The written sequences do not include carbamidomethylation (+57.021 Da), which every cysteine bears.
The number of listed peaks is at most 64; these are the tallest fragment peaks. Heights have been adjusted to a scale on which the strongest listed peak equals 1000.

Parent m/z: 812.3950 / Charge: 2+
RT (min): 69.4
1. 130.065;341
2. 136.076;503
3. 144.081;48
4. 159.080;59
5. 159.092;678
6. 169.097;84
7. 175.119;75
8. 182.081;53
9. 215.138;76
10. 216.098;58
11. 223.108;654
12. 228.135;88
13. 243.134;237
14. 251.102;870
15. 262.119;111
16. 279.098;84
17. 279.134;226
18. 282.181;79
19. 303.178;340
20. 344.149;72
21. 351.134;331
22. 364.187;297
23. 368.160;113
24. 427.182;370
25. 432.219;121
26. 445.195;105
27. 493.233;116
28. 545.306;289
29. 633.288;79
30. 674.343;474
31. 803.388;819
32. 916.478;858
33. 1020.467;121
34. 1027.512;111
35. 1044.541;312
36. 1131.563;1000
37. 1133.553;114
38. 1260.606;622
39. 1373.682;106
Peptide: SYLESQLEELEQR
How sure: 0.99
Modified residues: none; Mass error: -2.1 ppm; Explained intensity: 72%; Bond coverage: 11 of 12; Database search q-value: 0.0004; Precursor neutral mass: 1622.775 Da; Order not shown by the fragments: S1-Y2
Peaks accounted for: 136.076 [immonium Y]; 175.119 [y1]; 215.138 [internal LE-CO]; 216.098 [internal SQ]; 223.108 [a2]; 243.134 [internal LE]; 251.102 [b2]; 303.178 [y2]; 364.187 [b3]; 432.219 [y3]; 493.233 [b4]; 545.306 [y4]; 674.343 [y5]; 803.388 [y6]; 916.478 [y7]; 1027.512 [y8-NH3]; 1044.541 [y8]; 1131.563 [y9]; 1260.606 [y10]; 1373.682 [y11]

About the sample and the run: The protease used was trypsin. Acquisition details: instrument Q Exactive, fragmentation HCD.